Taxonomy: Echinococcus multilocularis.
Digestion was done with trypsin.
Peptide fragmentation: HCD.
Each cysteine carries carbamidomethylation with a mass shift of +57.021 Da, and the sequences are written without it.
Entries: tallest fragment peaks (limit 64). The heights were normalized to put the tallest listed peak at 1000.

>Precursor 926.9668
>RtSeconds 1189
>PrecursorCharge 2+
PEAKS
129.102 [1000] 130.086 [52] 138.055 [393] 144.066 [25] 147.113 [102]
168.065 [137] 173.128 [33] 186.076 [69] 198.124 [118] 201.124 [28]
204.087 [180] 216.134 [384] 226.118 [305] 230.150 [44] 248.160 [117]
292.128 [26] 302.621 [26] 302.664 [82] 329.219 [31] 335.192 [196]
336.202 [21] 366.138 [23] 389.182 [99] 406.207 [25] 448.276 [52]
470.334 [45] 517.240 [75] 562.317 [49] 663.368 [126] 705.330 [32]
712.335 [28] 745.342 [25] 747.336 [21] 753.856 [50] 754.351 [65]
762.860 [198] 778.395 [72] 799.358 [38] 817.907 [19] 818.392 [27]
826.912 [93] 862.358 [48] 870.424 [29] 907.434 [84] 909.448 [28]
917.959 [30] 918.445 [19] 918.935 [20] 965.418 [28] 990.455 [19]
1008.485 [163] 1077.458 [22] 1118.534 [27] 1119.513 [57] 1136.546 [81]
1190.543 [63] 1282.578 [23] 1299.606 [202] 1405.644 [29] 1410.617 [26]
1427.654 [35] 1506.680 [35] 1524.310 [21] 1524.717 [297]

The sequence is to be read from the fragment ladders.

Precursor m/z 926.9668, charge 2+, neutral mass 1851.919 Da.

y series, read from the C-terminus, starting from water plus a proton (19.018):
y1 147.113: +128.095 = K
y2 248.160: +101.047 = T
y3 335.192: +87.032 = S
y4 448.276: +113.084 = L/I
y5 562.317: +114.041 = N
y6 663.368: +101.051 = T
y7 778.395: +115.027 = D
y8 907.434: +129.039 = E
y9 1008.485: +101.051 = T
y10 1136.546: +128.061 = Q
y11 1299.606: +163.060 = Y
y12 1427.654: +128.048 = Q
y13 1524.717: +97.063 = P
Remainder from the last y ion to MH+: 328.21 = an unread stretch

From a start of one proton (1.007), the b ions read from the N-terminal end:
b2 201.124: +200.117 = a gap (could be L/I + S, or T + V, in either order)
b3 329.219: +128.095 = K

Partial sequence: [200.117 Da]KPQYQTEDTNLSTK. I and L are not distinguished.

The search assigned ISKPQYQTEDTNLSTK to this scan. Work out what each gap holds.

- IS: calculated 200.116, observed 200.117
Total: 1851.921 Da calculated, 1851.919 Da from the precursor.

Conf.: near certain, 99%
Annotation: [(129.102, "y1-H2O"), (130.086, "y1-NH3"), (147.113, "y1"), (173.128, "a2"), (198.124, "internal PQ-CO"), (201.124, "b2"), (216.134, "internal SK"), (226.118, "internal PQ"), (230.150, "y2-H2O"), (248.160, "y2"), (292.128, "internal QY"), (329.219, "b3"), (335.192, "y3"), (389.182, "internal PQY"), (448.276, "y4"), (517.240, "internal PQYQ"), (562.317, "y5"), (663.368, "y6"), (705.330, "y12-H2O++"), (747.336, "internal PQYQTE"), (753.856, "y13-H2O++"), (754.351, "y13-NH3++"), (762.860, "y13++"), (778.395, "y7"), (817.907, "y14-H2O++"), (818.392, "y14-NH3++"), (826.912, "y14++"), (870.424, "y15++"), (907.434, "y8"), (917.959, "precursor-H2O++"), (918.445, "precursor-NH3++"), (1008.485, "y9"), (1118.534, "y10-H2O"), (1119.513, "y10-NH3"), (1136.546, "y10"), (1282.578, "y11-NH3"), (1299.606, "y11"), (1427.654, "y12"), (1524.717, "y13")]